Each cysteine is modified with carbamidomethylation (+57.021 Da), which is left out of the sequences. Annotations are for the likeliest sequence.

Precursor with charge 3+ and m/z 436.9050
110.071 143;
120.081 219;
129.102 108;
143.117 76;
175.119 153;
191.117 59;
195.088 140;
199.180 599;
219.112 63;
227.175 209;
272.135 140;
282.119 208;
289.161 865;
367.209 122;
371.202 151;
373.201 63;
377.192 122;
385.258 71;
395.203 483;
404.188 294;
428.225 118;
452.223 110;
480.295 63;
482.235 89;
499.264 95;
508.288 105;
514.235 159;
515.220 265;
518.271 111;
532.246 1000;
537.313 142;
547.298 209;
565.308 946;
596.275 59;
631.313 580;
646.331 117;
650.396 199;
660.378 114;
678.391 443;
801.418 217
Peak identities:
175.119 → y1 +R
289.161 → y2 +N
404.188 → y3 +D
532.246 → y4 +Q
631.313 → y5 +V
801.418 → y7 +GL
195.088 → b2 +HG
282.119 → b3 +S
395.203 → b4 +L
508.288 → b5 +I
565.308 → b6 +G
678.391 → b7 +L
272.135 → y2-NH3
514.235 → y4-H2O
515.220 → y4-NH3
377.192 → b4-H2O
547.298 → b6-H2O
660.378 → b7-H2O
367.209 → a4
480.295 → a5
537.313 → a6
650.396 → a7
199.180 → int LI-CO
227.175 → int LI
110.071 → immonium H
Peptide candidates:
* HGSLIGLVQDNR (prob. 0.99)
Chemical formula: C55H93N19O18
Monoisotopic mass: 1307.6946 Da
Precursor error: -1.1 ppm
Backbone bonds with an ion: 10 of 11
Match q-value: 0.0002
Order taken from the database: H1-G2

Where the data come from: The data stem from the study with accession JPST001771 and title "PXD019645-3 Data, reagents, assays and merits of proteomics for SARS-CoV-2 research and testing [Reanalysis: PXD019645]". The study provides deep proteomes of cell line models used in SARS-CoV-2 research (Calu-3, Caco-2, ACE2-transfected A549, Vero E6) and follows proteome changes upon SARS-CoV-2 infection of Vero E6 cells. It also builds spectral libraries for DIA and PRM assays of viral proteins. Sample details: material: cells. Cleavage enzyme: trypsin. Run on Orbitrap Fusion Lumos.